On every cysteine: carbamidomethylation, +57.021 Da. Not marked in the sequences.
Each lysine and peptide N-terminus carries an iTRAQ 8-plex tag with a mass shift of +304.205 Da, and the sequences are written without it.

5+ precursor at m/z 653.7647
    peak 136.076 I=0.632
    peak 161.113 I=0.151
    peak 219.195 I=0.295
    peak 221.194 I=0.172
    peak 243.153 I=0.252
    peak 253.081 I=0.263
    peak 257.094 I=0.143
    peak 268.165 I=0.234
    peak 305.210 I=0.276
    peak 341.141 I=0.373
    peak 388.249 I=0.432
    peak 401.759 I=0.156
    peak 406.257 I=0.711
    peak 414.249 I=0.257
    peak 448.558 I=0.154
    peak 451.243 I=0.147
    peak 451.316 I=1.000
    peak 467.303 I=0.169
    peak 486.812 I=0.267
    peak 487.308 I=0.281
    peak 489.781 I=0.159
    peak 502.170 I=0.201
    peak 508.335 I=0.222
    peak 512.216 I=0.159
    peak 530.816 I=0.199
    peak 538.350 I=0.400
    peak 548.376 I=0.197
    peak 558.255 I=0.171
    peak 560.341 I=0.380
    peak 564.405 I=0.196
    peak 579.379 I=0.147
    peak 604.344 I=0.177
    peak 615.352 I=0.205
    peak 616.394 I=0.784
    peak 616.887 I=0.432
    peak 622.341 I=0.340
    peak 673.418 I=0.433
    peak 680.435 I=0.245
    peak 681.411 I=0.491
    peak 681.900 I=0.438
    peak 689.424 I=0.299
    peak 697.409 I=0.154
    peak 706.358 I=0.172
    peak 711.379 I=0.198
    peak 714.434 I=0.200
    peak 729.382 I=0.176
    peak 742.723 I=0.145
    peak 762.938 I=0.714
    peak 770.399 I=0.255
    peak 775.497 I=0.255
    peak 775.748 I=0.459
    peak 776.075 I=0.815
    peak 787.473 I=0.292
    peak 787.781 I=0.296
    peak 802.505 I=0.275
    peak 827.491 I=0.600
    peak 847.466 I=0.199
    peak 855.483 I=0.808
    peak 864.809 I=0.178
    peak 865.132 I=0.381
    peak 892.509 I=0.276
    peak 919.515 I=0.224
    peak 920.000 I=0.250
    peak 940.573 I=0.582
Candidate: TPIGPGLPENFQGQYELFAVITHK
Estimated confidence: 99%
Competing matches: none
Chemical formula: C138[13C]14H234N36[15N]2O41 | Error: +2.1 ppm | Bond coverage: 15 of 23 | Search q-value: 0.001 | Protein match: Ubiquitin carboxyl-terminal hydrolase (PHATRDRAFT_29340, B7G630) | Protein positions: 416-439 | Organism: Phaeodactylum tricornutum | Precursor neutral mass: 3263.787 Da
Fragment assignments: 136.076 imm(Y) | 268.165 internal-PIG | 305.210 cleaved tag | 401.759 y4++ | 406.257 b1 | 451.316 y1 | 486.812 y6++ | 560.341 y7++ | 616.394 b3 | 616.887 y8++ | 673.418 b4 | 681.411 y9++ | 689.424 y3 | 762.938 y10++ | 775.748 y17+++ | 802.505 y4 | 827.491 b6 | 855.483 y12++ | 864.809 y20+++ | 919.515 y13++ | 940.573 b7

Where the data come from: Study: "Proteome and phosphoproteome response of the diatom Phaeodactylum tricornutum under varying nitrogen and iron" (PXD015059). Organism(s): Phaeodactylum tricornutum. The enzyme used for digestion was trypsin. Mass spectrometer used: LTQ Orbitrap Velos.